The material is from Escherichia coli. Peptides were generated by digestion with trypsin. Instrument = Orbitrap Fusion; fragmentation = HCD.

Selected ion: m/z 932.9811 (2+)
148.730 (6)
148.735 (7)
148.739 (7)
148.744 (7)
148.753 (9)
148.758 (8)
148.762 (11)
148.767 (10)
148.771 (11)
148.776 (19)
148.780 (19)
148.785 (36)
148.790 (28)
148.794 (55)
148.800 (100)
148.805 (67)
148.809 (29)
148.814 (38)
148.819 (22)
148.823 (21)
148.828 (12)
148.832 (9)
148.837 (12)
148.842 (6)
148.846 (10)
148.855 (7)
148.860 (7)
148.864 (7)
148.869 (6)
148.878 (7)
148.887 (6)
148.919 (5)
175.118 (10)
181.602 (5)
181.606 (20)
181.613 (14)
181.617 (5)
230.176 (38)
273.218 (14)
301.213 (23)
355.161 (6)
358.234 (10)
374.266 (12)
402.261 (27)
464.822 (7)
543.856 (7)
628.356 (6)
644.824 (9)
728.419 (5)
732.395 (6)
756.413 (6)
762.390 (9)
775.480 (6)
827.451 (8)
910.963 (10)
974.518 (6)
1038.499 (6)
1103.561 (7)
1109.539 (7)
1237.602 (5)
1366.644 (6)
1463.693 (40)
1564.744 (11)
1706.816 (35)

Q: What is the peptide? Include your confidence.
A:
1) [+229.1629]-ATPEQAFENAATVMR: 0.99

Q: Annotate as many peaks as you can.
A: [(1463.693, "y(13)"), (402.261, "b(2)"), (301.213, "b(1)"), (374.266, "a(2)"), (1564.744, "y(14)"), (175.118, "y(1)"), (762.390, "y(7)"), (827.451, "b(6)"), (1109.539, "y(10)"), (1103.561, "b(8)"), (1366.644, "y(12)"), (628.356, "b(4)"), (1038.499, "y(9)"), (974.518, "b(7)"), (756.413, "b(5)"), (728.419, "a(5)"), (1237.602, "y(11)")]

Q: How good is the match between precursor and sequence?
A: Computed m/z 932.9749, giving +6.7 ppm error.

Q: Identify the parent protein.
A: 3-methyl-2-oxobutanoate hydroxymethyltransferase (panB, Q8X929), residues 91 to 105.